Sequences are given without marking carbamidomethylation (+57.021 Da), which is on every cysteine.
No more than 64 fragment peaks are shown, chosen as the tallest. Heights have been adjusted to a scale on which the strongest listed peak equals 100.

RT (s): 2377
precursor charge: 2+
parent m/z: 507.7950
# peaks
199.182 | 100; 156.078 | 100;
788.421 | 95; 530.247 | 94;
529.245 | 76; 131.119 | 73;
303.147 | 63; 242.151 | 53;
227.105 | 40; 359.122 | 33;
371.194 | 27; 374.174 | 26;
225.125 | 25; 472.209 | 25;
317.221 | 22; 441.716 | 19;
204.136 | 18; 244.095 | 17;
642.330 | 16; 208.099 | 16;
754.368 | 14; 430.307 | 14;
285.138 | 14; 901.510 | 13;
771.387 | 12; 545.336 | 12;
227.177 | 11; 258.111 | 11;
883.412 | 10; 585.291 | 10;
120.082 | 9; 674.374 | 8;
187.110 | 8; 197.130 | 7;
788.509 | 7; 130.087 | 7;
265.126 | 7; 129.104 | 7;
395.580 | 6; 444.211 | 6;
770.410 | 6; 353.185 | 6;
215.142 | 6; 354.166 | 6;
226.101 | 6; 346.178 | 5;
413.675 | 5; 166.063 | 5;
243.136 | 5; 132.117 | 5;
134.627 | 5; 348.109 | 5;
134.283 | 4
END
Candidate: LINEDLLGK (confidence 0.99)
Explained intensity: 33%; Cleavages seen: 7 of 8; Source protein: Ankyrin-1-like isoform X1 (LOC113497879, A0A7E5VYS0); Protein positions: 1548-1556; Species: Trichoplusia ni; Order not shown by the fragments: G8-K9
Assignments: {"y2": 204.136, "y3": 317.221, "y4": 430.307, "y5": 545.336, "y6": 674.374, "y7": 788.421, "y8": 901.510, "b2": 227.177, "b5": 585.291, "y1-H2O": 129.104, "y1-NH3": 130.087, "y2-NH3": 187.110, "y7-H2O": 770.410, "y7-NH3": 771.387, "a2": 199.182, "int. NED": 359.122, "int. INED": 472.209}

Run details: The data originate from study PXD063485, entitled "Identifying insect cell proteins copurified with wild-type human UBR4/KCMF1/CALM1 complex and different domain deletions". This one is from Trichoplusia ni. Enzymatic digestion was performed using trypsin. Note that the data were acquired on Orbitrap Exploris 480 with HCD fragmentation.